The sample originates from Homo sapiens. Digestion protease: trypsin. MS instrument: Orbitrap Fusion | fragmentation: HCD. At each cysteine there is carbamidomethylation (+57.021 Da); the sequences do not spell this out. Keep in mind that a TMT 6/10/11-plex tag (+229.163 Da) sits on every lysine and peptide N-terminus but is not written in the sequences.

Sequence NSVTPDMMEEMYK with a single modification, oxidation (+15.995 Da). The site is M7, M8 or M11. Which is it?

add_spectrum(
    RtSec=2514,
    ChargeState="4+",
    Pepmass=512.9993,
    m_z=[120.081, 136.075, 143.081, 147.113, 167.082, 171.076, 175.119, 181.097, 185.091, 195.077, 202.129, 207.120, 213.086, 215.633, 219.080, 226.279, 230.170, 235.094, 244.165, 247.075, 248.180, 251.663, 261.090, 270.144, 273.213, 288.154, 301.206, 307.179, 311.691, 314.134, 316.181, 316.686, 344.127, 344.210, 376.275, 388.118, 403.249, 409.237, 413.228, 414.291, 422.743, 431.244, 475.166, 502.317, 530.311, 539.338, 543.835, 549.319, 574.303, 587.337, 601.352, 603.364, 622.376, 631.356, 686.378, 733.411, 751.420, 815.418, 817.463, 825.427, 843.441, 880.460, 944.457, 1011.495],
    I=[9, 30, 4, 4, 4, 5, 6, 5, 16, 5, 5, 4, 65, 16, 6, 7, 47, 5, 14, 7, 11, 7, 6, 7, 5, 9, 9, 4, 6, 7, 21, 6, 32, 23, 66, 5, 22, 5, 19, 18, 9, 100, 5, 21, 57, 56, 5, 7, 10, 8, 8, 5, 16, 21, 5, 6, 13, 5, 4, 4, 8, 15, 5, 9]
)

The modification lies on M11, hence NSVTPDMMEEM(+15.99)YK. A modification at M11 accounts for y3 at 686.378, y4 at 815.418 and y5 at 944.457, whereas one at M8 does not. The observation of y3 at 686.378, y4 at 815.418 and y5 at 944.457 is consistent with M11 and inconsistent with M7.

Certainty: very high
Peak assignments: Y immonium at 136.075 | PD-CO internal at 185.091 | PD internal at 213.086 | DM-CO internal at 219.080 | tag ion at 230.170 | DM internal at 247.075 | ME internal at 261.090 | SVT-H2O internal at 270.144 | SVT internal at 288.154 | TPD internal at 314.134 | PDM internal at 344.127 | b1 at 344.210 | y1 at 376.275 | a2 at 403.249 | b2-H2O at 413.228 | b2 at 431.244 | PDMM internal at 475.166 | a3 at 502.317 | b3 at 530.311 | y2 at 539.338 | a4 at 603.364 | y3-CH4SO at 622.376 | b4 at 631.356 | y3 at 686.378 | y4-CH4SO at 751.420 | y4 at 815.418 | b6-H2O at 825.427 | b6 at 843.441 | y5-CH4SO at 880.460 | y5 at 944.457 | y6-CH4SO at 1011.495